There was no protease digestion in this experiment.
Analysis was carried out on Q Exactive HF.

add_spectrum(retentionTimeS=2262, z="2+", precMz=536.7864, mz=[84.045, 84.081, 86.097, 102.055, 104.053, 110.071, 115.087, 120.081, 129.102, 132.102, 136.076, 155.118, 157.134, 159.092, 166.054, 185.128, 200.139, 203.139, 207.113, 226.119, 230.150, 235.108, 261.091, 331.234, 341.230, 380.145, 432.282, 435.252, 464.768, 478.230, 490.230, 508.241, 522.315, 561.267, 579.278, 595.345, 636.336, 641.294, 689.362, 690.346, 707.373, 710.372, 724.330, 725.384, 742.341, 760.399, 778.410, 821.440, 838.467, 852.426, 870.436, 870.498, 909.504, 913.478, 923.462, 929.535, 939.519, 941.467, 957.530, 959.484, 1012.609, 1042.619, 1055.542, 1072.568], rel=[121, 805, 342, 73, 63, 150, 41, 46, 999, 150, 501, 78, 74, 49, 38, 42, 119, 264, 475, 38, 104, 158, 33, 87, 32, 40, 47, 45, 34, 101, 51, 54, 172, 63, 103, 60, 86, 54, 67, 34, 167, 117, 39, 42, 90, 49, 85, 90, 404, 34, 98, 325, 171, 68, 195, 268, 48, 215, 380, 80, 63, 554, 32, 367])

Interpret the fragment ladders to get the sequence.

For precursor m/z 536.7864 and charge 2+: neutral mass 1071.558 Da.

In the y series, reading runs from the C-terminus and begins at water plus a proton (19.018):
y1 132.102: +113.084 = L/I
y2 203.139: +71.037 = A
y3 331.234: +128.095 = K
y4 432.282: +101.048 = T
y5 595.345: +163.063 = Y
y6 710.372: +115.027 = D
y7 838.467: +128.095 = K
y8 909.504: +71.037 = A
Subtracting the last y ion from MH+: 163.06 = Y

The b ions, taken from the N-terminus, build up from a proton (1.007):
b2 235.108: +234.101 = a gap, perhaps A + Y, or F + S, or H + P
b4 478.230: +243.122 = a gap, perhaps D + K, or R + S
b5 641.294: +163.064 = Y
b6 742.341: +101.047 = T
b7 870.436: +128.095 = K
b8 941.467: +71.031 = A
Taking water and the last b ion from MH+ leaves 113.09 = L/I

The peptide comes out as YAKDYTKAL, calculated mass 1071.560 Da. The masses do not tell L from I, so that choice is not read from the ladders.

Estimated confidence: 0.99
Peak annotations: 84.081 -> imm(K-NH3), 86.097 -> imm(L/I), 132.102 -> y(1), 136.076 -> imm(Y), 185.128 -> y(2)-H2O, 203.139 -> y(2), 207.113 -> a(2), 235.108 -> b(2), 331.234 -> y(3), 380.145 -> internal DYT, 432.282 -> y(4), 478.230 -> b(4), 508.241 -> internal KDYT, 595.345 -> y(5), 641.294 -> b(5), 710.372 -> y(6), 724.330 -> b(6)-H2O, 742.341 -> b(6), 821.440 -> y(7)-NH3, 838.467 -> y(7), 852.426 -> b(7)-H2O, 870.436 -> b(7), 909.504 -> y(8), 913.478 -> a(8), 923.462 -> b(8)-H2O, 941.467 -> b(8), 1072.568 -> p